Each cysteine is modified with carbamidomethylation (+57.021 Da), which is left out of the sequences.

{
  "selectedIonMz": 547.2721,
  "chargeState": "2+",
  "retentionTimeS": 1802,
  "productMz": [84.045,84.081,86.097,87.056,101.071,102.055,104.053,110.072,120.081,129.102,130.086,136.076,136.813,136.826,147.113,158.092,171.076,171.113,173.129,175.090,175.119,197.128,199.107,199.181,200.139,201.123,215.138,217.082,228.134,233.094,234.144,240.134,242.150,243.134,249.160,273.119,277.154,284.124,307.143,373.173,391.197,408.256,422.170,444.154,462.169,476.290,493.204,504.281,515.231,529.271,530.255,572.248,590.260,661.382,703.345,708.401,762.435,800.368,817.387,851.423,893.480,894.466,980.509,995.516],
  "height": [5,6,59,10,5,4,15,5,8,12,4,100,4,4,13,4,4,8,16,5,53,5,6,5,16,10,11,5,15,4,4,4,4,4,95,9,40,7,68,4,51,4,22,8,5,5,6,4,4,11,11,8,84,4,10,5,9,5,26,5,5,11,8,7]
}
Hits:
1. YLNLPAN[Deamidated]CK	99%
Modified residues: deamidation on N7; Molecular formula: C48H76N12O15S; Mass error: +2.1 ppm; Share of listed intensity explained: 68%; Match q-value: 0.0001; Protein match: Apolipophorin (PSYICH_LOCUS3168, A0A9P0CET2); Neutral mass: 1092.530 Da
Peak assignments: 84.081 (Imm-K-NH3), 86.097 (Imm-L/I), 87.056 (Imm-N), 129.102 (y1-H2O), 130.086 (y1-NH3), 136.076 (Imm-Y), 147.113 (y1), 200.139 (internal-LN-CO), 228.134 (internal-LN), 249.160 (a2), 277.154 (b2), 284.124 (internal-PAN[Deamidated]), 307.143 (y2), 391.197 (b3), 422.170 (y3), 444.154 (internal-PAN[Deamidated]C), 476.290 (a4), 493.204 (y4), 504.281 (b4), 590.260 (y5), 703.345 (y6), 800.368 (y7-NH3), 817.387 (y7)

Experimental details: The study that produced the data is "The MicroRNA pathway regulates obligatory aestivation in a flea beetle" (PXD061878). Sampled organism(s): Psylliodes chrysocephalus. The proteins underwent trypsin digestion. Instrument: Q Exactive, HCD.